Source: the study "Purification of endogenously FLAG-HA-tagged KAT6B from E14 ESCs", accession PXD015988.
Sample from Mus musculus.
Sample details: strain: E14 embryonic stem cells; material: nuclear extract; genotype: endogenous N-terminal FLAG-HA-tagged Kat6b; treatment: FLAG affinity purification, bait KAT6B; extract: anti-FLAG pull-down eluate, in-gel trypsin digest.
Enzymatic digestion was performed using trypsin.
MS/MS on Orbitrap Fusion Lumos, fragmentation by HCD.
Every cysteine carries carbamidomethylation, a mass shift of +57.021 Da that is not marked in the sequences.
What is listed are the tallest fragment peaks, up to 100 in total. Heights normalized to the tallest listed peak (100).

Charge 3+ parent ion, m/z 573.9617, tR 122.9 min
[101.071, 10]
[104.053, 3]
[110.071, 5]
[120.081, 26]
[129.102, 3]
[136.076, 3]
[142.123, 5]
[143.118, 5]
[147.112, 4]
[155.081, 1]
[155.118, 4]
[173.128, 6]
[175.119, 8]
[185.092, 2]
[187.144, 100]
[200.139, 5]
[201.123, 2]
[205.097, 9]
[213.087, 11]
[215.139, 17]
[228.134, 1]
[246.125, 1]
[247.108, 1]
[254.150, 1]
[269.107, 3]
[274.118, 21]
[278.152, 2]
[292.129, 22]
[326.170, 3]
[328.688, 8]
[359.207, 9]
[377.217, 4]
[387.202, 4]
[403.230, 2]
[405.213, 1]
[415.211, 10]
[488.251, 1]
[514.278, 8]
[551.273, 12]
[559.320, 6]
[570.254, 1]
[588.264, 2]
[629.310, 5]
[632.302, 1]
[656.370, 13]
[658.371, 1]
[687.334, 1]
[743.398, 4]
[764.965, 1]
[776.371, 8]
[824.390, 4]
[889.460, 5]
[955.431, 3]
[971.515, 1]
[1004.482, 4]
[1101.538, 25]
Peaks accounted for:
y1 +K	147.112
y2 +M	278.152
y3 +H	415.211
y4 +V	514.278
y5 +D	629.310
y6 +F	776.371
y7 +I	889.460
y8 +D	1004.482
y9 +P	1101.538
y9++	551.273
b2 +TI	215.139
y1-H2O	129.102
b5-H2O	488.251
a2	187.144
int. SI-CO	173.128
int. PD-CO	185.092
int. SI	201.123
int. FG	205.097
int. PD	213.087
int. HM	269.107
int. FGS-H2O	274.118
int. FGS	292.129
int. IPD	326.170
int. IFGS	405.213
int. PDIFD	588.264
int. PDIFDV	687.334
imm M	104.053
imm H	110.071
imm F	120.081
Rank 1: TIFGSIPDIFDVHMK
Reliability: 0.99
Modified residues: none; Elemental formula: C80H122N18O22S; Error: -4.0 ppm; From protein: Protein ECT2 (Ect2, Q07139); Protein positions: 500-514; Neutral mass: 1718.863 Da